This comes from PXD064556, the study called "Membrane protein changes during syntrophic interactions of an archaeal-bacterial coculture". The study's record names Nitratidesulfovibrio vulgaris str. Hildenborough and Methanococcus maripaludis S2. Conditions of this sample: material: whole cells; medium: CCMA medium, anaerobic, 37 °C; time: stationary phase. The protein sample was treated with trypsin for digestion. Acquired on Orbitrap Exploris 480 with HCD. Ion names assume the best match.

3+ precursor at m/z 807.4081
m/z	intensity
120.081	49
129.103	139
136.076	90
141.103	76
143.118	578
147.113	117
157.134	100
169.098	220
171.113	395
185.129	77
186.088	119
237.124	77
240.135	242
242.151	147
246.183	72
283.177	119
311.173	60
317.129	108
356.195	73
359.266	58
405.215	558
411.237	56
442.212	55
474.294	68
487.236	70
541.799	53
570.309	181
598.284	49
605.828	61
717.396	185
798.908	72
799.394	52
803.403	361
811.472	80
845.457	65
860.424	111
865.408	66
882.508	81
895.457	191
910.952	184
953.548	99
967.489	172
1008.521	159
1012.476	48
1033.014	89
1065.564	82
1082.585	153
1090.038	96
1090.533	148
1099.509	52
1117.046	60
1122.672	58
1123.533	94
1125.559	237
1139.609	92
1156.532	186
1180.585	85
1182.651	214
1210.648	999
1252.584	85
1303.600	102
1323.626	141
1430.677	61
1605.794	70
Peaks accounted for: 147.113 [y1] | 246.183 [y2] | 359.266 [y3] | 474.294 [y4] | 717.396 [y6] | 845.457 [y7] | 1008.521 [y8] | 1252.584 [y10] | 1323.626 [y11] | 1605.794 [y14] | 803.403 [y14++] | 860.424 [y15++] | 910.952 [y16++] | 967.489 [y17++] | 1033.014 [y18++] | 1090.038 [y19++] | 1125.559 [y20++] | 171.113 [b2] | 242.151 [b3] | 356.195 [b4] | 487.236 [b5] | 129.103 [y1-H2O] | 1117.046 [y20-NH3++] | 143.118 [a2] | 186.088 [int. AN] | 283.177 [int. PGK] | 317.129 [int. ANM] | 598.284 [int. PGKAED] | 136.076 [Imm-Y] | 1090.533 [y19++ 13C]
Top hit: AVANMLTNPGKAEDYQGWDLVK (99%)
PTMs: none
Bonds covered: 16 of 21
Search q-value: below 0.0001
Species: Nitratidesulfovibrio vulgaris
Order not shown by the fragments: A1-V2, P9-K11, E13-D14, G17-W18
Likely interfering peptide: AISYDGIGYVNDTVK, charge 2, m/z 807.91; its peaks: 185.129 [b2] | 895.457 [y8] | 1065.564 [y10] | 1180.585 [y11] | 1430.677 [y13]